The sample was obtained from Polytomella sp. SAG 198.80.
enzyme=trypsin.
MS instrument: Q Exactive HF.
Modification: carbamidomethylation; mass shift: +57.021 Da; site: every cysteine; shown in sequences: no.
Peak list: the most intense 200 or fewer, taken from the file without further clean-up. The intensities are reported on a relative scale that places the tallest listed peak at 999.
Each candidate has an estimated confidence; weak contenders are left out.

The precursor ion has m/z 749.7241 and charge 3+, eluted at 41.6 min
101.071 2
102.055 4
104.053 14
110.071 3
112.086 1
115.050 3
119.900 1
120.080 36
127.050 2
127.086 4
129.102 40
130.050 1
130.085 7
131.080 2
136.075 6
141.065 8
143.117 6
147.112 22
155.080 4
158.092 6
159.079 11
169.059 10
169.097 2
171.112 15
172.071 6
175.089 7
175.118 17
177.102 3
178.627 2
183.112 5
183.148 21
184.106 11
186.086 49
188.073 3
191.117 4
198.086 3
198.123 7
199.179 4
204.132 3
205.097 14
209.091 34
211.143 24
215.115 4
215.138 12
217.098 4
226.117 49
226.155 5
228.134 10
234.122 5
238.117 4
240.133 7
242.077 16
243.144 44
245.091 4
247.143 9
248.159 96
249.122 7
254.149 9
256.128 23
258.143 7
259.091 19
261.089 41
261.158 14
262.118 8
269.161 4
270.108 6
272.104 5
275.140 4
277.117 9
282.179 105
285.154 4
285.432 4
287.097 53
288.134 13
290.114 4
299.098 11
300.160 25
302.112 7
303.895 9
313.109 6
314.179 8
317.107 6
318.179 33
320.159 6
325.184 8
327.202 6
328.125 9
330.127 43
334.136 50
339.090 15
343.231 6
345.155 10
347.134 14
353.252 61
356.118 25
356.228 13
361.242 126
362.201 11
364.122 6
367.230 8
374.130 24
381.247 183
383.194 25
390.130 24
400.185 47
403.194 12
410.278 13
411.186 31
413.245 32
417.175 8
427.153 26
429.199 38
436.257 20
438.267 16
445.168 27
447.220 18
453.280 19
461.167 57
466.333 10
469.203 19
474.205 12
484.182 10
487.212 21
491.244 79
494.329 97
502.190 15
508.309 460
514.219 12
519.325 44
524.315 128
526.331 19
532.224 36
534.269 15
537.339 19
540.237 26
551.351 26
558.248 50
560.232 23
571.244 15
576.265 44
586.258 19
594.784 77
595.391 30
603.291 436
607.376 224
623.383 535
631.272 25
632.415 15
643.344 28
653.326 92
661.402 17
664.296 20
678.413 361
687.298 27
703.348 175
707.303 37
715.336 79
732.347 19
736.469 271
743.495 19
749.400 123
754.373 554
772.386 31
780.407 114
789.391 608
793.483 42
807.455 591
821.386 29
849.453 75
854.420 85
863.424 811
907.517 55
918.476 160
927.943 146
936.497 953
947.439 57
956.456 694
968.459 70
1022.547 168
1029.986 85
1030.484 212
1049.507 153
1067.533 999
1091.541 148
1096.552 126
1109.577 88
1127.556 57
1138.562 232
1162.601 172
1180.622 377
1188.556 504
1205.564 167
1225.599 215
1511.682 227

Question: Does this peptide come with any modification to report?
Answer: No.

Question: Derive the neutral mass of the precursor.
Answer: It is 2246.150 Da, since (m/z − 1.00728) × 3 gives that value.

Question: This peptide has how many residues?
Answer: It has 22 residues.

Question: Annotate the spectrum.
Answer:
- 147.112: y1
- 248.159: y2
- 361.242: y3
- 508.309: y4
- 607.376: y5
- 678.413: y6
- 807.455: y7
- 936.497: y8
- 1067.533: y9
- 534.269: y9^2
- 1138.562: y10
- 1225.599: y11
- 1511.682: y15
- 243.144: b2
- 453.280: b4
- 524.315: b5
- 623.383: b6
- 736.469: b7
- 793.483: b8
- 1022.547: b11
- 1109.577: b12
- 1180.622: b13
- 129.102: y1-18
- 130.085: y1-17
- 343.231: y3-18
- 226.117: b2-17
- 436.257: b4-17
- 254.149: b5-17^2
- 1162.601: b13-18
- 595.391: a6
- 115.050: GG internal
- 143.117: AV-28 internal
- 171.112: AV internal
- 172.071: GGG internal
- 183.148: PI-28 internal
- 211.143: PI internal
- 215.138: LT internal
- 226.155: KP internal
- 228.134: IGG internal
- 247.143: VF internal
- 259.091: EE internal
- 261.089: ME internal
- 261.158: FL internal
- 272.104: SAM-18 internal
- 282.179: PIA internal
- 285.154: IGGG internal
- 287.097: GGGD internal
- 290.114: SAM internal
- 317.107: GGDS internal
- 318.179: AVF internal
- 327.202: VIGG internal
- 330.127: EEA internal
- 381.247: PIAV internal
- 390.130: MEE internal
- 447.220: EAVF internal
- 461.167: AMEE internal
- 494.329: PIAVI internal
- 551.351: PIAVIG internal
- 102.055: Imm-E
- 104.053: Imm-M
- 120.080: Imm-F

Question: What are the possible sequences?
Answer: NKPIAVIGGGDSAMEEAVFLTK
Certainty: firm, 99%

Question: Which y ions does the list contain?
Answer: y1, y2, y3, y4, y5, y6, y7, y8, y9, y10, y11 and y15.